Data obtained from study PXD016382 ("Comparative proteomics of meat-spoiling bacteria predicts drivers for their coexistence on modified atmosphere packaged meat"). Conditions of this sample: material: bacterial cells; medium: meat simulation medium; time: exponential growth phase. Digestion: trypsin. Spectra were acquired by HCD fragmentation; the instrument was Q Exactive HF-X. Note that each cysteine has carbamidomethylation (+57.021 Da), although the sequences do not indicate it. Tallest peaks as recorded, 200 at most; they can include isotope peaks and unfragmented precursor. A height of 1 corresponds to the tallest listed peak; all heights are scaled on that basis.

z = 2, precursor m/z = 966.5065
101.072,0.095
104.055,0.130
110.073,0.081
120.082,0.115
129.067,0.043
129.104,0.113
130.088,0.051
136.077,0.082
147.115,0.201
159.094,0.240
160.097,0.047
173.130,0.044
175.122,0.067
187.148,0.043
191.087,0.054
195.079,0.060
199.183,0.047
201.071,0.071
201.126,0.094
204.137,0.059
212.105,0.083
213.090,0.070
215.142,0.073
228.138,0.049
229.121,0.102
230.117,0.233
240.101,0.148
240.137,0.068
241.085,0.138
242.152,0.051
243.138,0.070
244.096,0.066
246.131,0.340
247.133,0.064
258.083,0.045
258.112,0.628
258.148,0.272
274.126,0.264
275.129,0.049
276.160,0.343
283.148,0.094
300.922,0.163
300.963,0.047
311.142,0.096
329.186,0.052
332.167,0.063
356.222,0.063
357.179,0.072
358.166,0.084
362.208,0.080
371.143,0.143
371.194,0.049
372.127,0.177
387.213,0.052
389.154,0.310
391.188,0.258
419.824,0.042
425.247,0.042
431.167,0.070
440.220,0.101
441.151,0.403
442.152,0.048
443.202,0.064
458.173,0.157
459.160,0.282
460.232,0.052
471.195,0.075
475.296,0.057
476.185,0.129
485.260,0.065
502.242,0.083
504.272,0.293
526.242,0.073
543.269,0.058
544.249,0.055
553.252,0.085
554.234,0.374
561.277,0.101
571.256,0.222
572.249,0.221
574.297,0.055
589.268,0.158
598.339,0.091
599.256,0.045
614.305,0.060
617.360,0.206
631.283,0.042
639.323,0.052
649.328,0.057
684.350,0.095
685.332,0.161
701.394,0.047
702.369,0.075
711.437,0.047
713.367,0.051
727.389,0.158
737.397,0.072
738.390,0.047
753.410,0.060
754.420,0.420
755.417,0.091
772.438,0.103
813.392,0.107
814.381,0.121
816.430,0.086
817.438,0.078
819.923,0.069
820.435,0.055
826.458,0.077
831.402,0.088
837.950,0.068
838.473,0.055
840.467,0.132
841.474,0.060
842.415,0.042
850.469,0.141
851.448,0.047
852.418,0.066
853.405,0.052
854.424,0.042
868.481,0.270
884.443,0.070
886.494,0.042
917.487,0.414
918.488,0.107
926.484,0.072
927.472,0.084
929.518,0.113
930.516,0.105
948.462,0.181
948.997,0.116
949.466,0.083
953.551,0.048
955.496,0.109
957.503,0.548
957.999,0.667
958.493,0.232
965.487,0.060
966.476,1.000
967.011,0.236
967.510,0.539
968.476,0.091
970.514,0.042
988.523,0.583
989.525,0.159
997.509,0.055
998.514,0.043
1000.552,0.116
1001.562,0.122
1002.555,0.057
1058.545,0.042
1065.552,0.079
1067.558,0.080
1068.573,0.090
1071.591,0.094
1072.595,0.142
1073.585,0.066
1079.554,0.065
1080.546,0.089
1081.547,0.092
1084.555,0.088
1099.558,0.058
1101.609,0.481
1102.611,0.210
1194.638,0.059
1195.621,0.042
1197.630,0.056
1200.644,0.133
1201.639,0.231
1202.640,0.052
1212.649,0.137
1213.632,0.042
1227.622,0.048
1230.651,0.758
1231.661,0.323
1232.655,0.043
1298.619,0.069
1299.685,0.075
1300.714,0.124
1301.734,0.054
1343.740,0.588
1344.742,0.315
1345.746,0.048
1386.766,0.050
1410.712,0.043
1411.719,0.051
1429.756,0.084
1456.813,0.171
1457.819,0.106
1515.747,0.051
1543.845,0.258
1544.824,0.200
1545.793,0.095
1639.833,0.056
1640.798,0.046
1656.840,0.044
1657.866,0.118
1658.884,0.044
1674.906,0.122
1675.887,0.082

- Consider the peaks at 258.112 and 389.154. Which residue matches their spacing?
  The residue matching the gap of 131.042 is methionine (M), residue mass 131.040.

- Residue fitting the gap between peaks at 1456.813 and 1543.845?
  With a residue mass of 87.032, serine (S) matches the gap of 87.032.

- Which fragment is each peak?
  y1 = 147.115; y2 = 276.160; y3 = 391.188; y4 = 504.272; y5 = 617.360; y6 = 754.420; y7 = 917.487; y8 = 988.523; y9 = 1101.609; y10 = 1230.651; y11 = 1343.740; y12 = 1456.813; y13 = 1543.845; y13^2+ = 772.438; y14 = 1674.906; y14^2+ = 837.950; b2 = 258.112; b3 = 389.154; b4 = 476.185; b5 = 589.268; b7 = 831.402; b14 = 1656.840; y1-H2O = 129.104; y1-NH3 = 130.088; y2-H2O = 258.148; y6-NH3 = 737.397; y8-H2O = 970.514; y10-H2O = 1212.649; y10-NH3 = 1213.632; y14-NH3 = 1657.866; b2-H2O = 240.101; b2-NH3 = 241.085; b3-H2O = 371.143; b3-NH3 = 372.127; b4-H2O = 458.173; b4-NH3 = 459.160; b5-H2O = 571.256; b5-NH3 = 572.249; b6-H2O = 684.350; b6-NH3 = 685.332; b7-H2O = 813.392; b7-NH3 = 814.381; b8-H2O = 926.484; b8-NH3 = 927.472; b9-H2O = 997.509; b11-NH3 = 1298.619; b11-H2O^2+ = 649.328; b12-NH3 = 1411.719; b14-NH3 = 1639.833; b14-H2O^2+ = 819.923; b15-H2O^2+ = 884.443; a1 = 101.072; a2 = 230.117; a5 = 561.277; prec-H2O^2+ = 957.503; internal-SL-CO = 173.130; internal-SL = 201.126; internal-IE-CO = 215.142; internal-LD = 229.121; internal-IE = 243.138; internal-MSL = 332.167; internal-LIE = 356.222; internal-LDE = 358.166; internal-LAYH = 485.260; M immonium = 104.055; H immonium = 110.073; Y immonium = 136.077; y6 isotope = 755.417; y7 isotope = 918.488; prec-H2O^2+ isotope = 957.999; prec-H2O^2+ 2nd isotope = 958.493; y8 isotope = 989.525; b9-H2O isotope = 998.514; y9 isotope = 1102.611; y10 isotope = 1231.661; y10 2nd isotope = 1232.655; y11 isotope = 1344.742; y11 2nd isotope = 1345.746; y12 isotope = 1457.819

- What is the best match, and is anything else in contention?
    QEMSLIELAYHILDEK - 0.99